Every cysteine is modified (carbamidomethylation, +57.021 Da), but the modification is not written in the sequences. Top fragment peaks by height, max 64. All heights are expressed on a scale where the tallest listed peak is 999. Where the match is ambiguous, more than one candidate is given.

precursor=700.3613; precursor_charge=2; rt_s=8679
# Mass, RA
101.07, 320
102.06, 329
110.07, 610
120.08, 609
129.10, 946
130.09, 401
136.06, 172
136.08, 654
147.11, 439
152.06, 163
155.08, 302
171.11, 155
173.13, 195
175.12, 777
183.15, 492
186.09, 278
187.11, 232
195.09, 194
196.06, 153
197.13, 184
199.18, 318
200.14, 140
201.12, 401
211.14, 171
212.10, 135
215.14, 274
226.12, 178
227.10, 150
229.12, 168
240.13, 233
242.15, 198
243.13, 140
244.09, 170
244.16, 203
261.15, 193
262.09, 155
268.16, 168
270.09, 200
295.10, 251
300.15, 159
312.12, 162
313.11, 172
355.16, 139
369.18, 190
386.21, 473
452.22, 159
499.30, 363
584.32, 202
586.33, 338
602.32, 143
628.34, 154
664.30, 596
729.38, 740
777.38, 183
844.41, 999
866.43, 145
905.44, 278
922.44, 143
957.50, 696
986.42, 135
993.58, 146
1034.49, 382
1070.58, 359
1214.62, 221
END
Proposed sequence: ANGSLLDTELPNR (firm)
PTMs: none; Formula: C58H98N18O22; Monoisotopic mass: 1398.7103 Da; Mass error: -1.6 ppm; Explained intensity: 29%; Bonds covered: 9 of 12; Source protein: Chromodomain-helicase-DNA-binding protein 7 (chd7, F1QGL1); Residues: 2607-2619; Taxon: Danio rerio
Interpreted peaks:
- imm. E, 102.06
- y1, 175.12
- b2, 186.09
- b4-NH3, 313.11
- y3-NH3, 369.18
- y3, 386.21
- y4, 499.30
- y5, 628.34
- y6, 729.38
- y7, 844.41
- y8, 957.50
- y9, 1070.58

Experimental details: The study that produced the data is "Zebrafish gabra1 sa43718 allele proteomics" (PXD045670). Source species: Danio rerio. Sample conditions: material: whole brain homogenate. The digest was prepared with trypsin. Recorded on Q Exactive.